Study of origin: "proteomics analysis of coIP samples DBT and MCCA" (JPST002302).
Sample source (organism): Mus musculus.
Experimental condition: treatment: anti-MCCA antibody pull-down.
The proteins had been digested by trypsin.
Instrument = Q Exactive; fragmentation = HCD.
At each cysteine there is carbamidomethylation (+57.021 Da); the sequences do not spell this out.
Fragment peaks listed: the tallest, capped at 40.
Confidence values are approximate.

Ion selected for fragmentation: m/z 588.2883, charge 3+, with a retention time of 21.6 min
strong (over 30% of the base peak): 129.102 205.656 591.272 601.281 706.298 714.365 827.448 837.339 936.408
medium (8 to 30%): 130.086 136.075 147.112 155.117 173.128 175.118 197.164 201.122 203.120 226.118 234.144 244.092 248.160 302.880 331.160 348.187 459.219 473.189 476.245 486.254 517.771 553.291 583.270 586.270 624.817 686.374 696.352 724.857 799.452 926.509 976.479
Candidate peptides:
* KLEDDILVMDDQNSK [secure]
Modified residues: none
Elemental formula: C73H123N19O29S
Mass error: -1.4 ppm
Explained intensity: 71%
Bonds covered: 11 of 14
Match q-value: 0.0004
From protein: Myosin-11 (Myh11, O08638)
Protein positions: 982-996
Species: Mus musculus
Stretches of unproven order: K1-D4
Fragment assignments:
129.102,y1-H2O
130.086,y1-NH3
147.112,y1
234.144,y2
244.092,internal DQ
331.160,y3-NH3
348.187,y3
459.219,y4-NH3
473.189,internal LEDD
476.245,y4
486.254,b4
583.270,b5-H2O
591.272,y5
601.281,b5
686.374,a6
696.352,b6-H2O
706.298,y6
714.365,b6
799.452,a7
827.448,b7
837.339,y7
926.509,b8
936.408,y8